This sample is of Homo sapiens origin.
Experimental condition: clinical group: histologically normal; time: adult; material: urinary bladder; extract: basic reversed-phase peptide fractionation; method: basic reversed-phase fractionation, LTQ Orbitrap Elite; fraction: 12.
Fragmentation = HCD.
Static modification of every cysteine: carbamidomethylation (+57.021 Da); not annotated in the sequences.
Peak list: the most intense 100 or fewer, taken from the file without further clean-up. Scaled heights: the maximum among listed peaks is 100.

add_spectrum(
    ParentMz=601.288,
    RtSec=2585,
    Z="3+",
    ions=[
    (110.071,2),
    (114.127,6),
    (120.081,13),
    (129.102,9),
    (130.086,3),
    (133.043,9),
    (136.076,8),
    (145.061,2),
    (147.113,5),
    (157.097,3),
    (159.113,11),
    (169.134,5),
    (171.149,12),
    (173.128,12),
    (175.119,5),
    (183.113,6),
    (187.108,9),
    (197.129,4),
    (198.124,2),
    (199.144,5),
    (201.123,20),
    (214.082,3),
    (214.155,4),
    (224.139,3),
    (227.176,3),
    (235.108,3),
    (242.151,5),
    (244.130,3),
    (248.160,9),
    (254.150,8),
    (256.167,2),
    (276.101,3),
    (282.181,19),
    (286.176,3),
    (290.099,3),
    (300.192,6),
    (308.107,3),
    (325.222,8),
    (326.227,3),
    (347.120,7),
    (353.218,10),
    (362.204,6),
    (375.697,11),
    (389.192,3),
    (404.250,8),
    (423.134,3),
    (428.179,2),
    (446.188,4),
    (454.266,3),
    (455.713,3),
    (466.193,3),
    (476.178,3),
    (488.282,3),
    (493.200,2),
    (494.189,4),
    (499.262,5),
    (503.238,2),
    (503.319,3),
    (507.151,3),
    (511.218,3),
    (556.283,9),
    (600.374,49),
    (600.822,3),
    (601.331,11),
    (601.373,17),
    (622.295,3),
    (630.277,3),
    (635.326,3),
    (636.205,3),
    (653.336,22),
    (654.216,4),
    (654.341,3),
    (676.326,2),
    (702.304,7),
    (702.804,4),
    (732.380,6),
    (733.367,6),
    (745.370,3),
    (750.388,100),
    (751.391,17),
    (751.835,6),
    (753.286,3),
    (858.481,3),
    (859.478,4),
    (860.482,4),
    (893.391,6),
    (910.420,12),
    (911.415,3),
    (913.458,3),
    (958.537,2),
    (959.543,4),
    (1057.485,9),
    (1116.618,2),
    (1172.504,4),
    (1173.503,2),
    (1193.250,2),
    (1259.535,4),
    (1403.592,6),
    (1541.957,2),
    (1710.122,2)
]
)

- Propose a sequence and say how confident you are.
  * ISVVGSSDFCPPGHNTK (99%)

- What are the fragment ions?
  750.388	y7+
653.336	y6+
201.123	b2+
282.181	b3-H2O+
751.391	y7+ iso1
120.081	F immonium
910.420	y8+
171.149	int VV-CO
173.128	a2+
159.113	int SV-CO
375.697	y7++
133.043	C(cam) immonium
556.283	y5+
187.108	int SV
248.160	y2+
129.102	y1-H2O+
1057.485	y9+
347.120	int GSSD
702.304	y13++
733.367	y7-NH3+
1403.592	y13+
183.113	b2-H2O+
362.204	y3+
300.192	b3+
732.380	y7-H2O+
893.391	y8-NH3+
751.835	y14++
147.113	y1+
199.144	int VV
499.262	y4+
1172.504	y10+
702.804	y13++ iso1
745.370	b8+
157.097	int VG
455.713	y8++
244.130	int VGS
130.086	y1-NH3+
654.341	y6+ iso1
635.326	y6-H2O+
290.099	int SSD
389.192	int PPGH
308.107	int FC
630.277	y11++
423.134	int DFC
286.176	int SVV
110.071	H immonium
503.238	int PPGHN
256.167	int VVG
145.061	int GS
1173.503	y10+ iso1

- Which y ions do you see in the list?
  y1, y2, y3, y4, y5, y6, y7, y8, y9, y10, y11, y13 and y14.

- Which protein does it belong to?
  Decorin (DCN, P07585), residues 304 to 320.

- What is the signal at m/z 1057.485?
  The peak at m/z 1057.485 is assigned to y9+, which represents the last 9 residues (FCPPGHNTK), charge 1+.

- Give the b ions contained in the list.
  b2, b3 and b8.